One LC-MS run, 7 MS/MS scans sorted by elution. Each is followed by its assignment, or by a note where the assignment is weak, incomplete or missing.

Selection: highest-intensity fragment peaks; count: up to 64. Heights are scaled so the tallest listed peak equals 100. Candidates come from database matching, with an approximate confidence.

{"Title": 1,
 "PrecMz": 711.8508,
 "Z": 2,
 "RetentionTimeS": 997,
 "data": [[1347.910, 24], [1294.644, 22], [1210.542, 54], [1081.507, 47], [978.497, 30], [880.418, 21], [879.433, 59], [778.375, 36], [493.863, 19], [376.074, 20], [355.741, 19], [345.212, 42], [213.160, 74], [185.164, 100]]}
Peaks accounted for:
185.164 a2
213.160 b2
345.212 y3
778.375 y7
879.433 y8
978.497 y9
1081.507 y10
1210.542 y11
Potential peptides:
1) LVECVTSTNMPTK - almost certain, 99%
Protein match: Riboflavin biosynthesis protein RibBA (ribBA, A0A4P9C723); Neutral mass: 1421.687 Da; Order not shown by the fragments: L1-V2, S7-M10, P11-K13

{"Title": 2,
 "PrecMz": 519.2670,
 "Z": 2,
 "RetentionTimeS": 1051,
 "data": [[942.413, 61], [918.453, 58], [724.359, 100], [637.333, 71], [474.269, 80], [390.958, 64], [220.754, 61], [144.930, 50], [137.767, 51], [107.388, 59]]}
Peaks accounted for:
474.269 y4
637.333 y5
724.359 y6
Potential peptides:
1) EALSYAIDR - highly likely, 90%
Protein match: ABC transporter substrate-binding protein (CPZ25_008150, A0A4P9C9G0); Neutral mass: 1036.519 Da; Order not shown by the fragments: E1-L3, A6-R9

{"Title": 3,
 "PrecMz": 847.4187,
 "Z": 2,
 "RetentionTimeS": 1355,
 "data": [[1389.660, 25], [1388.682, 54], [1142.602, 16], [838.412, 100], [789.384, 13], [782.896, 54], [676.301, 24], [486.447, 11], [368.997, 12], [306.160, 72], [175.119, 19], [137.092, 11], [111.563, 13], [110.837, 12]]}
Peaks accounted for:
175.119 y1
306.160 y2
676.301 y6
782.896 y14^2
789.384 y7
838.412 precursor-H2O^2
1142.602 y10-NH3
1388.682 b13
Potential peptides:
1) EGNYATLRLPSGEMR - highly likely, 90%
Protein match: Large ribosomal subunit protein uL2 (rplB, A0A4V1GM18); Neutral mass: 1692.823 Da; Order not shown by the fragments: G2-R8, P10-E13

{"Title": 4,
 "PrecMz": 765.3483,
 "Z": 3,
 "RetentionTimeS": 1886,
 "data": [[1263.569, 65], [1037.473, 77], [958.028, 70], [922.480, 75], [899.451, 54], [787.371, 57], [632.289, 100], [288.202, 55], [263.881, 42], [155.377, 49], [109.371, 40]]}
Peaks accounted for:
288.202 y2
632.289 y11^2
787.371 b7
1037.473 y9
1263.569 y11
Potential peptides:
1) QLMGEDIPFPEDGYQGNDIR - about even, 60%
Neutral mass: 2293.023 Da

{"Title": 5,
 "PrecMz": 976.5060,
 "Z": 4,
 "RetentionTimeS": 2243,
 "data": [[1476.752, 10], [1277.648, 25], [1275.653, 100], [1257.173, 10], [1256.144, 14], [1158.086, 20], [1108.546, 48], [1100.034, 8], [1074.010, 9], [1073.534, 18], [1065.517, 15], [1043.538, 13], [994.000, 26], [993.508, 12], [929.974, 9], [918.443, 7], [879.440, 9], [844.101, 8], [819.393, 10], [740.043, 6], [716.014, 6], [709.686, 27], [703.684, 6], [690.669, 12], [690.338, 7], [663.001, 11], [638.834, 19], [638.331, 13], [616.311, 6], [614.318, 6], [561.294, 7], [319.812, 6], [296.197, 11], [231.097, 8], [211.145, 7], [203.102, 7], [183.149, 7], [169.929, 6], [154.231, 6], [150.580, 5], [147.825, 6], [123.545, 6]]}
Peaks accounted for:
183.149 internal PL-CO
203.102 a2
211.145 internal PL
231.097 b2
561.294 y5
638.331 y11^2
638.834 y11^2 iso1
663.001 b20^3
690.338 y6
819.393 y7
918.443 y8
994.000 b20^2
1065.517 y9
1100.034 b23-NH3^2
1108.546 b23^2
1158.086 b24^2
1256.144 b26-H2O^2
1275.653 y11
Potential peptides:
1) TEPGFKGDTATGANKPATLETGAVITVPLFVEEGDTIR - highly likely, 90%
Protein match: Elongation factor P (efp, A0A4P9CCF5); Neutral mass: 3901.995 Da; Order not shown by the fragments: T1-E2, P3-E20, T21-A23, I25-V27, P28-L29, G34-R38

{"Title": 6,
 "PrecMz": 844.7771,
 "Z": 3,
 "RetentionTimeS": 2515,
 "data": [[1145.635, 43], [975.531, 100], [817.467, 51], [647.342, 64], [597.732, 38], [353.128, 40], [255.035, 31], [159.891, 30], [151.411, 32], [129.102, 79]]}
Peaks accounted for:
129.102 y1-H2O
647.342 y7
817.467 y9
975.531 y11
1145.635 y13
Potential peptides:
1) KIPGVDM[Oxidation]STGSLGQGISAAVGMALGAK - about even, 60%
Neutral mass: 2531.309 Da

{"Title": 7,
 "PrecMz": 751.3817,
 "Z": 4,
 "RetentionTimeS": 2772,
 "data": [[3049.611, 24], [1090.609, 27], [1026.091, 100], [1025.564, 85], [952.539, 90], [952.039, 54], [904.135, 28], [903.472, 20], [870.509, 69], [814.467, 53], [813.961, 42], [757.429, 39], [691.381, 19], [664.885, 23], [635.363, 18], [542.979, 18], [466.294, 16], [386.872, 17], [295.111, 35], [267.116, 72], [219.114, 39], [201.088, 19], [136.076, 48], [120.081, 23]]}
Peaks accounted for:
120.081 immonium F
136.076 immonium Y
201.088 internal AE
267.116 a2
295.111 b2
542.979 y15^3
664.885 y12^2
757.429 y14^2
813.961 y15^2
814.467 y15^2 iso1
870.509 y16^2
903.472 y24^3
952.039 y17^2
952.539 y17^2 iso1
1025.564 y18^2
Potential peptides:
1) YMAENDTQFYIINATKVAEEIGLGRR - highly likely, 90%
Protein match: Pyruvate:ferredoxin oxidoreductase (nifJ, A0A4P9C5U9); Neutral mass: 3001.498 Da; Order not shown by the fragments: Y1-M2, A3-Q8, N13-A14, T15-R26

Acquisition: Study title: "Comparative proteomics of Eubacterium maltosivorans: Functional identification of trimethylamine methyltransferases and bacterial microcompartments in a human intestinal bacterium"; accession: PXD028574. The sample derives from Eubacterium maltosivorans. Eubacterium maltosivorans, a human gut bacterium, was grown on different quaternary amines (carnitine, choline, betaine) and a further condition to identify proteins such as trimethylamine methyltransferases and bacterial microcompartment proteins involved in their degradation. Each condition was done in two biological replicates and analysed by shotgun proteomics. Recorded for this sample: material: cells; medium: basal medium with 2.5 g/L peptone and 2.5 g/L yeast extract; time: late exponential phase. Proteolysis was carried out with trypsin. Instrument: Orbitrap Exploris 480; fragmentation: HCD.